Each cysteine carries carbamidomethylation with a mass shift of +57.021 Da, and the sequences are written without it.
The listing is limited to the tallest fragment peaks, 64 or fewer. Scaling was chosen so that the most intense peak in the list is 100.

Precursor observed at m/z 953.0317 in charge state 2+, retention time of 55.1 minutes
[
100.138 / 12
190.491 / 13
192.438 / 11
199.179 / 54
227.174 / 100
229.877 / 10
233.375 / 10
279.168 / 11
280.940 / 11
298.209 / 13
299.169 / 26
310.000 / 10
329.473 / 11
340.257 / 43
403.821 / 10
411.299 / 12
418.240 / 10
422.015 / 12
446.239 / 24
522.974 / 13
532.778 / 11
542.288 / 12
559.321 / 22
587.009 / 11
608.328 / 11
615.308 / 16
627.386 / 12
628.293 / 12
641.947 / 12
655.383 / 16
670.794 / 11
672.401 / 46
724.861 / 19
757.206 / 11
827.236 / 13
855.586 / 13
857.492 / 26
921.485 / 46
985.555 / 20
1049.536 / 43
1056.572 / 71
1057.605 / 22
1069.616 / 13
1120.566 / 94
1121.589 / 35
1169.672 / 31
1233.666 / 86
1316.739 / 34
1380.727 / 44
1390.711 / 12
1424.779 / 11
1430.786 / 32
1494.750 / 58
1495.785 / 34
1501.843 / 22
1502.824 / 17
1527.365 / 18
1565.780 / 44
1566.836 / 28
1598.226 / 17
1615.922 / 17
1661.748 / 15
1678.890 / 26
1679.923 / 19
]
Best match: ILLANFLAQTEALM(ox)RGK
How sure: high, 99%
Modified residues: oxidation on M14
Chemical formula: C85H145N23O24S
Precursor mass error: -3.4 ppm
Protein match: Glucose-6-phosphate isomerase (GPI, P06744)
Protein positions: 424-440
Order not shown by the fragments: T10-K17
Peak labels:
[
100.138 / 12 = unknown
190.491 / 13 = unknown
192.438 / 11 = unknown
199.179 / 54 = a2
227.174 / 100 = b2
229.877 / 10 = unknown
233.375 / 10 = unknown
279.168 / 11 = unknown
280.940 / 11 = unknown
298.209 / 13 = internal-LLA
299.169 / 26 = internal-LAN
310.000 / 10 = unknown
329.473 / 11 = unknown
340.257 / 43 = b3
403.821 / 10 = unknown
411.299 / 12 = b4
418.240 / 10 = unknown
422.015 / 12 = unknown
446.239 / 24 = internal-LANF
522.974 / 13 = unknown
532.778 / 11 = unknown
542.288 / 12 = unknown
559.321 / 22 = unknown
587.009 / 11 = unknown
608.328 / 11 = y11-H2O++
615.308 / 16 = unknown
627.386 / 12 = y6-CH4SO
628.293 / 12 = unknown
641.947 / 12 = unknown
655.383 / 16 = b6-NH3
670.794 / 11 = unknown
672.401 / 46 = b6
724.861 / 19 = unknown
757.206 / 11 = unknown
827.236 / 13 = unknown
855.586 / 13 = unknown
857.492 / 26 = unknown
921.485 / 46 = y8
985.555 / 20 = unknown
1049.536 / 43 = y9
1056.572 / 71 = y10-CH4SO
1057.605 / 22 = unknown
1069.616 / 13 = unknown
1120.566 / 94 = y10
1121.589 / 35 = unknown
1169.672 / 31 = unknown
1233.666 / 86 = y11
1316.739 / 34 = unknown
1380.727 / 44 = y12
1390.711 / 12 = unknown
1424.779 / 11 = unknown
1430.786 / 32 = unknown
1494.750 / 58 = y13
1495.785 / 34 = unknown
1501.843 / 22 = unknown
1502.824 / 17 = unknown
1527.365 / 18 = unknown
1565.780 / 44 = y14
1566.836 / 28 = unknown
1598.226 / 17 = unknown
1615.922 / 17 = unknown
1661.748 / 15 = unknown
1678.890 / 26 = y15
1679.923 / 19 = unknown
]

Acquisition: Species sampled: Homo sapiens. Digested with trypsin. Fragmentation = HCD.